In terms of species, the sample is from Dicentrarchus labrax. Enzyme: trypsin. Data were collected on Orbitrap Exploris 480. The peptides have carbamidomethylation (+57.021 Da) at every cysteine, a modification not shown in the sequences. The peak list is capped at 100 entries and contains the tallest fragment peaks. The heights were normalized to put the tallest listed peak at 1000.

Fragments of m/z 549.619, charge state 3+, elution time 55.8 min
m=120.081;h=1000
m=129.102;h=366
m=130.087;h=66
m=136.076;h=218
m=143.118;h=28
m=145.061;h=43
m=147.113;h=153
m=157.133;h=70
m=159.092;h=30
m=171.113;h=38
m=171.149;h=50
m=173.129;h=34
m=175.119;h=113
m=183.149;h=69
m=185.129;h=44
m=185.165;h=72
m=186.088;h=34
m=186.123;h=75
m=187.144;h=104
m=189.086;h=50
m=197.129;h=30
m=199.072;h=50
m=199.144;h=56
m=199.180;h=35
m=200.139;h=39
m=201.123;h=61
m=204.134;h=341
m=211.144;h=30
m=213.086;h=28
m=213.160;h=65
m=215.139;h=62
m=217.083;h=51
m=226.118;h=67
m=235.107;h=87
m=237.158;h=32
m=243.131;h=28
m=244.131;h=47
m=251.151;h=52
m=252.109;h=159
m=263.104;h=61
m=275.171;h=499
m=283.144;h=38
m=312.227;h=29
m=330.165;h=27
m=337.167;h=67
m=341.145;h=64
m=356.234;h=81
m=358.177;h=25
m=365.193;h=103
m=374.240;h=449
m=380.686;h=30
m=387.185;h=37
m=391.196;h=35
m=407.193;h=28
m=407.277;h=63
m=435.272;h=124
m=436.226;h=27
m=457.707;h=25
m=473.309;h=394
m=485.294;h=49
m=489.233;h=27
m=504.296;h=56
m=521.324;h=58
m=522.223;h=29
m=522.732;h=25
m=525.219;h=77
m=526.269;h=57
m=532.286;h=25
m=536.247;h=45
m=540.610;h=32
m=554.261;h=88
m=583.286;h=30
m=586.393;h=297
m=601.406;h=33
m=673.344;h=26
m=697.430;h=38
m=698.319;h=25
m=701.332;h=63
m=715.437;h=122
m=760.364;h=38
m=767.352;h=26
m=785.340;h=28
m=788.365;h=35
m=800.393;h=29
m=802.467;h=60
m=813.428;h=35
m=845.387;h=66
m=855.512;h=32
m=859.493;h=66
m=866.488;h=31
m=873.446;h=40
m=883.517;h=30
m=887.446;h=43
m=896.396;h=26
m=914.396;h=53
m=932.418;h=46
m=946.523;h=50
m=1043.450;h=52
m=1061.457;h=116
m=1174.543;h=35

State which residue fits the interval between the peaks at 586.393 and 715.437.
Gap of 129.044 observed, consistent with residue mass 129.043 for glutamate (E).

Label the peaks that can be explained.
147.11 y1 | 204.13 y2 | 275.17 y3 | 374.24 y4 | 473.31 y5 | 237.16 y5^2 | 586.39 y6 | 715.44 y7 | 802.47 y8 | 859.49 y9 | 946.52 y10 | 263.10 b2 | 391.20 b3 | 554.26 b4 | 701.33 b5 | 788.37 b6 | 845.39 b7 | 932.42 b8 | 1061.46 b9 | 1174.54 b10 | 129.10 y1-H2O | 130.09 y1-NH3 | 186.12 y2-H2O | 697.43 y7-H2O | 536.25 b4-H2O | 457.71 b8-H2O^2 | 1043.45 b9-H2O | 522.22 b9-H2O^2 | 235.11 a2 | 526.27 a4 | 760.36 a6 | 143.12 VA-CO internal | 145.06 SG internal | 171.11 VA internal | 171.15 VV-CO internal | 185.17 LV-CO internal | 189.09 SE-CO internal | 199.07 SE-H2O internal | 199.14 VV internal | 213.16 LV internal | 217.08 SE internal | 244.13 DK internal | 312.23 LVV internal | 330.17 SEL internal | 387.19 GSEL internal | 407.19 DKY internal | 120.08 F immonium | 136.08 Y immonium

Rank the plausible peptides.
FDKYFSGSELVVAGK
ID confidence: 99%
Lower-ranked matches: none